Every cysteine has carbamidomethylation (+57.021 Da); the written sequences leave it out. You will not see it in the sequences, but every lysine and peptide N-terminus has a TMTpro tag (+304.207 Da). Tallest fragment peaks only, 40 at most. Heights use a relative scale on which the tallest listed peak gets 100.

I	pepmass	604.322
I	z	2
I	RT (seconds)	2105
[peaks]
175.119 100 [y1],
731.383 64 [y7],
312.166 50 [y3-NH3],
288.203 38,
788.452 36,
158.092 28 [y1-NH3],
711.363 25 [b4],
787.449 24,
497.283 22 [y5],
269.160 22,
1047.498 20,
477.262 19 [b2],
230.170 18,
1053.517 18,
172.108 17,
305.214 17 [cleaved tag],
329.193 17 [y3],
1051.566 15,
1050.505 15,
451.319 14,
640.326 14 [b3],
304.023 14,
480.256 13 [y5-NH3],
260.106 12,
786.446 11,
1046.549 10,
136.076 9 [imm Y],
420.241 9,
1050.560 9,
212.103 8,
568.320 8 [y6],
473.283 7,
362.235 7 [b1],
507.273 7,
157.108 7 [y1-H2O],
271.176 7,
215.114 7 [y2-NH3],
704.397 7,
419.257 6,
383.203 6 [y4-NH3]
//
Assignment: GDYAPAPGR
Match confidence: high
Other contenders: none
Matched intensity: 54%; Backbone bonds with an ion: 6 of 8; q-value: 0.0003; Measured neutral mass: 1206.629 Da; Residues the ladder does not order: P5-A6, P7-G8

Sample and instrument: Sample organism: Rattus norvegicus. The digest was prepared with trypsin. Acquired on Q Exactive HF with HCD.